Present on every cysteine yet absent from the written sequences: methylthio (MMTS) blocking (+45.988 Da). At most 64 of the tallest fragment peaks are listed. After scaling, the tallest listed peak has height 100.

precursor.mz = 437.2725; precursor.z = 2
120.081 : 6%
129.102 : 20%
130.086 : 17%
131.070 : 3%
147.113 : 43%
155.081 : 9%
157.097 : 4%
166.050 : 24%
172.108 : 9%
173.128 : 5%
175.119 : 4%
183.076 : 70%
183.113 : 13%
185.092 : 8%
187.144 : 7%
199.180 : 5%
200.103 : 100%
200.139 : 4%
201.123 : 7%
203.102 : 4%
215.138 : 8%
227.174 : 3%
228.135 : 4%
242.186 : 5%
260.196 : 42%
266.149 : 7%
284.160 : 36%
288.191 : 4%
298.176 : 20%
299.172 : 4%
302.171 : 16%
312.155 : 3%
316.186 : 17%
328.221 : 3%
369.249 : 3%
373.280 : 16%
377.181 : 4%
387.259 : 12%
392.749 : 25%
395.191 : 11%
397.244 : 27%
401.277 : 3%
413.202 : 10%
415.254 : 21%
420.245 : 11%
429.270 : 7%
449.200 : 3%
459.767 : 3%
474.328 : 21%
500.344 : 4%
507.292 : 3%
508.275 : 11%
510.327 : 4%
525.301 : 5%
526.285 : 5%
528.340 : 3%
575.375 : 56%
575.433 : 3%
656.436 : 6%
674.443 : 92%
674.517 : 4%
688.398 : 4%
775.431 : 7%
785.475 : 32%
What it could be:
* AQVTTLIK, 0.99
Modifications: none | Calculated mass: 872.5331 Da | Mass error: -3.1 ppm | Protein: Phospholipid-transporting ATPase (AXG93_2278s1440, A0A176WGP7) | Position in protein: 828-835 | Taxon: Marchantia polymorpha | Precursor neutral mass: 872.530 Da
Explained peaks:
200.103 b2
674.443 y6
183.076 b2-NH3
575.375 y5
147.113 y1
260.196 y2
284.160 internal VTT-H2O
785.475 y7-NH3
392.749 y7-H2O++
474.328 y4
415.254 internal VTTL
298.176 internal TTL-H2O
129.102 y1-H2O
130.086 y1-NH3
316.186 internal TTL
302.171 internal VTT
373.280 y3
183.113 internal VT-H2O
172.108 a2
185.092 internal TT-H2O
215.138 internal TL
201.123 internal VT
429.270 internal TTLI
187.144 internal TL-CO
656.436 y6-H2O
199.180 internal LI-CO
242.186 y2-H2O
173.128 internal VT-CO
288.191 y5++
299.172 b3
200.139 internal QV-CO
228.135 internal QV
203.102 internal TT
328.221 internal TLI
227.174 internal LI

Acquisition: Sample from Marchantia polymorpha. Digestion enzyme: trypsin. Instrument used: Orbitrap Exploris 480. Fragmentation used: HCD.